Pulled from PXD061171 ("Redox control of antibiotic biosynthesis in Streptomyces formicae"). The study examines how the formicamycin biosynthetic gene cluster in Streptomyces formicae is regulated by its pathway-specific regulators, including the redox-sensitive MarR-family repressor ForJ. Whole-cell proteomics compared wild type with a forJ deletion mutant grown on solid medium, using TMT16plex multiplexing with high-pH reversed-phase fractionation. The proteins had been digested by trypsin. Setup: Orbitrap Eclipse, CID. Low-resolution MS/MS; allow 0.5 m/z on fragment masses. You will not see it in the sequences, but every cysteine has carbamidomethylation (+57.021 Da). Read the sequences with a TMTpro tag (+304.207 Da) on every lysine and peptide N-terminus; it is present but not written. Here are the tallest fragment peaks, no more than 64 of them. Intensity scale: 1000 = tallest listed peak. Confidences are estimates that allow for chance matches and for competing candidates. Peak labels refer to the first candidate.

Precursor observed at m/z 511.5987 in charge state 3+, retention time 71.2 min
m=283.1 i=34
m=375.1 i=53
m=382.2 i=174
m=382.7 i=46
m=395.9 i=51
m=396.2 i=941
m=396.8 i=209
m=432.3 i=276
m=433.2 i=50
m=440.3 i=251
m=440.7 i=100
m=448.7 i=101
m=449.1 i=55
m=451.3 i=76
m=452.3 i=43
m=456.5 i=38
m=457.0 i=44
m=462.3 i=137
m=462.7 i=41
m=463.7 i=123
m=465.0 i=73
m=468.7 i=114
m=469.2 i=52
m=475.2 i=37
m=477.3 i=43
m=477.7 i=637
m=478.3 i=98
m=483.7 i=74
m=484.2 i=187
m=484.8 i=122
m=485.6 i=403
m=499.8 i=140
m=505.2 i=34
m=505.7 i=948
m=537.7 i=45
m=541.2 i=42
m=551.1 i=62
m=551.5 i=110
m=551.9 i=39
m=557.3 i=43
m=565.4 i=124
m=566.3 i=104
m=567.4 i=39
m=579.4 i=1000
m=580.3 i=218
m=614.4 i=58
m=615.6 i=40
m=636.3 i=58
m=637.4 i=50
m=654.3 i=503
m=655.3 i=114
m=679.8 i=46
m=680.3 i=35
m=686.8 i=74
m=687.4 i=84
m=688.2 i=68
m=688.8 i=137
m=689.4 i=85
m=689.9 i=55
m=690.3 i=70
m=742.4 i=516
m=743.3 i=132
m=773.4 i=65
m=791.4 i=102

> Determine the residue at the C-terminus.
Arginine, written R.

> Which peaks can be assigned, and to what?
[(432.3, "y4"), (579.4, "y5"), (742.4, "y6"), (440.3, "y7(2+)"), (654.3, "b3"), (791.4, "b4"), (396.2, "b4(2+)"), (477.7, "b5(2+)"), (551.5, "b6(2+)"), (636.3, "b3-H2O"), (773.4, "b4-H2O"), (505.7, "p-H2O(3+)"), (433.2, "y4 iso1"), (580.3, "y5 iso1"), (655.3, "b3 iso1"), (743.3, "y6 iso1")]

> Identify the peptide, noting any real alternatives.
{"SFDHYFGSLR": "firm, 98%"}

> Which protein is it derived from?
phospholipase C (KY5_5660, A0A291QGJ5), residues 64 to 73.

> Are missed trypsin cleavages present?
Count: 0.